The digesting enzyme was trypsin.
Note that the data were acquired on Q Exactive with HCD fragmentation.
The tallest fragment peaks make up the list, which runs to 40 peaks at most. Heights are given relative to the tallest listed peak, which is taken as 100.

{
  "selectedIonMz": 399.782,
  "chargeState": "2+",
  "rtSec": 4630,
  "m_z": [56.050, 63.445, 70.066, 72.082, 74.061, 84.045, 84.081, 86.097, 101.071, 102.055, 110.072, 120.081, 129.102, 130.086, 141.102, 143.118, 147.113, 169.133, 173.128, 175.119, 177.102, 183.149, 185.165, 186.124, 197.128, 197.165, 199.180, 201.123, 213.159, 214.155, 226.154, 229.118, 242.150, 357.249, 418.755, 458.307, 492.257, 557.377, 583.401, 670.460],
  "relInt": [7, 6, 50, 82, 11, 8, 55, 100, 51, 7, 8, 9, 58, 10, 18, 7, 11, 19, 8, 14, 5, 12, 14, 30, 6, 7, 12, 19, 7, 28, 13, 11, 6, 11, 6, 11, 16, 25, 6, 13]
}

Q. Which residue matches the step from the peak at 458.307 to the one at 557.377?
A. The residue mass of valine (V) is 99.068, which matches the gap of 99.070.

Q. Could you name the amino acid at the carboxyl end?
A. Residue: arginine (R).

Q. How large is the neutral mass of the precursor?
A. Neutral mass: 797.549 Da; formula: (m/z − 1.00728) × 2.

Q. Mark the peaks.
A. 86.097 is imm. L/I, 72.082 is imm. V, 84.081 is imm. K-NH3, 557.377 is y5, 175.119 is y1, 670.460 is y6, 458.307 is y4

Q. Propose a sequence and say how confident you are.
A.
1. KLVVALR	very high, 99%

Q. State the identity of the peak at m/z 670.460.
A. Ion y6 is the peak at m/z 670.460: the last 6 residues (LVVALR), charge 1+.

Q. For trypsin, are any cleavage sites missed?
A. Missed cleavage count: 1; located after K1.

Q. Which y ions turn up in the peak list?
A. y1, y4, y5 and y6.